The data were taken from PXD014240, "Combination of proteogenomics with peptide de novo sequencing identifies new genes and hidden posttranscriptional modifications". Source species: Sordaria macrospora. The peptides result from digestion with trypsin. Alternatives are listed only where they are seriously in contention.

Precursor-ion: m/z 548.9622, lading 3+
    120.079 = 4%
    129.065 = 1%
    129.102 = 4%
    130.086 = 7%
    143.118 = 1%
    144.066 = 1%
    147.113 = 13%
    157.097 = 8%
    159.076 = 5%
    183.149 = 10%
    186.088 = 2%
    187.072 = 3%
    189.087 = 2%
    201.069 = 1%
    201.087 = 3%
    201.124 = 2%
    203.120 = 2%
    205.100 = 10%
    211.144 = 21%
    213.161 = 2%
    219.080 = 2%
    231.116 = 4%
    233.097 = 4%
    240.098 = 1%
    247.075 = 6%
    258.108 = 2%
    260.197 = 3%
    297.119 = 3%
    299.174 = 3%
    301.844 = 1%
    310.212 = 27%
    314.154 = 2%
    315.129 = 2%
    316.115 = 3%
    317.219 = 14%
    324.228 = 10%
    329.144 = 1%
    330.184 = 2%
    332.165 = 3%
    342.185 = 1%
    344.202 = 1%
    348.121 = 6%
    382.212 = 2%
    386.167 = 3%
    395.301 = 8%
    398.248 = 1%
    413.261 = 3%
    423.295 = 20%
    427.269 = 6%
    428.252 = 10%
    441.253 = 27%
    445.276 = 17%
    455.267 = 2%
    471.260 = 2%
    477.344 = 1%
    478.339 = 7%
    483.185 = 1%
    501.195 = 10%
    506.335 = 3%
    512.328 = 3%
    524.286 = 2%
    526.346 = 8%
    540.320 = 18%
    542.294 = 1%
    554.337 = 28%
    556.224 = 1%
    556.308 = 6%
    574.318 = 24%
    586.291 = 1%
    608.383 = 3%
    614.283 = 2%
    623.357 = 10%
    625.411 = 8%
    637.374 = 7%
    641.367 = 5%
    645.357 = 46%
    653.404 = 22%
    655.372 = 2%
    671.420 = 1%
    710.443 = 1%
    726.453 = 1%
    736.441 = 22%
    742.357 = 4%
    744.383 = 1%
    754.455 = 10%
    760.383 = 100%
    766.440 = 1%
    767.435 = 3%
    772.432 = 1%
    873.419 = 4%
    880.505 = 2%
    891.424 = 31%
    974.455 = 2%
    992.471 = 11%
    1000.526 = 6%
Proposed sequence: LPLVMVTMDAEQGIK (prob. 0.99)
Elemental formula: C72H125N17O22S2; Theoretical neutral mass: 1643.8627 Da; Bond coverage: 13 of 14; Source protein: Metallo-beta-lactamase domain-containing protein (SMACR_08785, A0A8S8ZPD6); Location: 286-300; Precursor neutral mass: 1643.865 Da
Explained peaks:
  147.113 y1+
  260.197 y2+
  317.219 y3+
  445.276 y4+
  574.318 y5+
  645.357 y6+
  760.383 y7+
  891.424 y8+
  992.471 y9+
  211.144 b2+
  324.228 b3+
  423.295 b4+
  554.337 b5+
  653.404 b6+
  754.455 b7+
  1000.526 b9+
  129.102 y1-H2O+
  130.086 y1-NH3+
  427.269 y4-H2O+
  428.252 y4-NH3+
  556.308 y5-H2O+
  873.419 y8-H2O+
  974.455 y9-H2O+
  736.441 b7-H2O+
  183.149 a2+
  395.301 a4+
  625.411 a6+
  726.453 a7+
  159.076 DA-CO internal
  186.088 QG internal
  187.072 DA internal
  201.087 AE internal
  201.124 VT internal
  203.120 VM-CO internal
  205.100 TM-CO internal
  213.161 LV internal
  219.080 MD-CO internal
  231.116 VM internal
  233.097 TM internal
  240.098 EQ-H2O internal
  247.075 MD internal
  258.108 EQ internal
  297.119 EQG-H2O internal
  299.174 QGI internal
  310.212 PLV internal
  314.154 MVT-H2O internal
  315.129 EQG internal
  316.115 DAE internal
  329.144 AEQ internal
  330.184 VMV internal
  332.165 MVT internal
  344.202 LVM internal
  348.121 TMD internal
  386.167 AEQG internal
  441.253 PLVM internal
  540.320 PLVMV internal
  641.367 PLVMVT internal